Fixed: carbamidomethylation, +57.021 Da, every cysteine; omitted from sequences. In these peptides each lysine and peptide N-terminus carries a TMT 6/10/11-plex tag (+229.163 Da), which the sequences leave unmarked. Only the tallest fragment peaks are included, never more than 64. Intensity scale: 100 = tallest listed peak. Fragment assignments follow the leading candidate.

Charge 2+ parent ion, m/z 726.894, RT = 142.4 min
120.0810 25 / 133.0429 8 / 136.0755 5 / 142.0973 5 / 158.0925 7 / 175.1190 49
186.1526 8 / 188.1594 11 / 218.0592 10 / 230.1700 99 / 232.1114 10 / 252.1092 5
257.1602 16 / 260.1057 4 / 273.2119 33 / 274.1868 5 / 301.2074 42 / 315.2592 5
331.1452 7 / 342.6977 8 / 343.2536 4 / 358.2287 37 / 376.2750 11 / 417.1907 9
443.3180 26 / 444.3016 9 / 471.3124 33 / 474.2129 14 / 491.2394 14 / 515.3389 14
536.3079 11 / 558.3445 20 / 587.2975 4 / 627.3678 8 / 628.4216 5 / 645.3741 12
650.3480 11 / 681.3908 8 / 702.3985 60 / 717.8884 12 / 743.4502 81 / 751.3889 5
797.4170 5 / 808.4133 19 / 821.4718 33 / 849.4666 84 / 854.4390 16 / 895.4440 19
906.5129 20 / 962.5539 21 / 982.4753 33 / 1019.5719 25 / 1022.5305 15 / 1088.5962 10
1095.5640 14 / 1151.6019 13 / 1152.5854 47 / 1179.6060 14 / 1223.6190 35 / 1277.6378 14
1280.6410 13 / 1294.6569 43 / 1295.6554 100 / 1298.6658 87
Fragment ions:
120.0810  F immonium
133.0429  C(cam) immonium
158.0925  y1-NH3
175.1190  y1
218.0592  internal GC
230.1700  intact tag
232.1114  internal CV-CO
257.1602  y2-NH3
260.1057  internal CV
273.2119  a1
274.1868  y2
301.2074  b1
331.1452  internal IGC
358.2287  b2
417.1907  y3-NH3
443.3180  a3
471.3124  b3
474.2129  y4-NH3
491.2394  y4
558.3445  b4
587.2975  y5-NH3
627.3678  b5-H2O
645.3741  b5
702.3985  b6
717.8884  prec-H2O++
751.3889  y6
808.4133  y7
821.4718  a7
849.4666  b7
895.4440  y8
962.5539  b8
982.4753  y9
1019.5719  b9
1095.5640  y10
1151.6019  a10
1152.5854  y11
1179.6060  b10
Possible peptides:
1) AGLSSGFIGCVR 99%
Formula: C60[13C]4H106N17[15N]O18S; Calculated monoisotopic mass: 1451.7758 Da; Matched intensity: 61%; Precursor neutral mass: 1451.773 Da

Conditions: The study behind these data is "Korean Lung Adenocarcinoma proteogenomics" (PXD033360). Sample: Homo sapiens. Conditions of this sample: material: lung tissue; clinical group: never-smoker lung adenocarcinoma without EGFR or ALK alteration; extract: tryptic peptides, high-pH reversed-phase fraction, global proteome; fraction: 13. The peptides come from proteins digested with trypsin. Measured on Q Exactive (HCD).